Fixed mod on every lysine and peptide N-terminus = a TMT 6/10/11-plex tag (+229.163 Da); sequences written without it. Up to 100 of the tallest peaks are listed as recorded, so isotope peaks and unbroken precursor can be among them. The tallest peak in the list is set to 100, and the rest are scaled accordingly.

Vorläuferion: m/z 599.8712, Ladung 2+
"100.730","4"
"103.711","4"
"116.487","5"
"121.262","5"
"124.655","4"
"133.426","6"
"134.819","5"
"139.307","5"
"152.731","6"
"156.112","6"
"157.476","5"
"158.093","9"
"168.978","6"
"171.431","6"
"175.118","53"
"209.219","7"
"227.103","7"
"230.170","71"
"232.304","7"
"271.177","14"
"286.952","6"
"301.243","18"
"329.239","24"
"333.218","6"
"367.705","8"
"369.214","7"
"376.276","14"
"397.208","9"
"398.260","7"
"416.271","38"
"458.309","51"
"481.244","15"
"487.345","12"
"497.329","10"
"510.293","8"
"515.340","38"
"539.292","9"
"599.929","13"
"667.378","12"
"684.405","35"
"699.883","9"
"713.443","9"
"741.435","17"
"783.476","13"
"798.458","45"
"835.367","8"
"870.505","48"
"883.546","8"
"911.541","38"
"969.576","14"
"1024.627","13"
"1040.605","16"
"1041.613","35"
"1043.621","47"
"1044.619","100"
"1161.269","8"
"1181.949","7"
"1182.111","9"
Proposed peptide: VSVPEGLLR - 99%
Modifications: only the fixed ones
Formula: C51[13C]4H96N13[15N]O15
Theoretical neutral mass: 1197.7284 Da
Precursor error: -0.5 ppm
Explained intensity: 60%
Bond coverage: 7 of 8
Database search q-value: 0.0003
Protein match: Threonylcarbamoyl-AMP synthase (YRDC, A0A8P0S8Y7)
Location: 361-369
Species: Canis lupus
Measured neutral mass: 1197.728 Da
Residues whose order the peaks leave open: P4-E5
Explained peaks: 175.12 [y1], 458.31 [y4], 684.41 [y6], 783.48 [y7], 870.51 [y8], 329.24 [b1], 416.27 [b2], 515.34 [b3], 741.44 [b5], 798.46 [b6], 911.54 [b7], 1024.63 [b8], 158.09 [y1-NH3], 271.18 [y2-NH3], 667.38 [y6-NH3], 398.26 [b2-H2O], 497.33 [b3-H2O], 301.24 [a1], 487.35 [a3], 713.44 [a5], 883.55 [a7], 227.10 [internal-PE], 397.21 [internal-PEGL], 510.29 [internal-PEGLL], 230.17 [whole tag]

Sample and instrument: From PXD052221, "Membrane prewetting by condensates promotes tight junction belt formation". The sample originates from Canis lupus familiaris. Sample details: strain: MDCK-II. The protein sample was treated with trypsin for digestion. Note that the instrument was Orbitrap Fusion Lumos.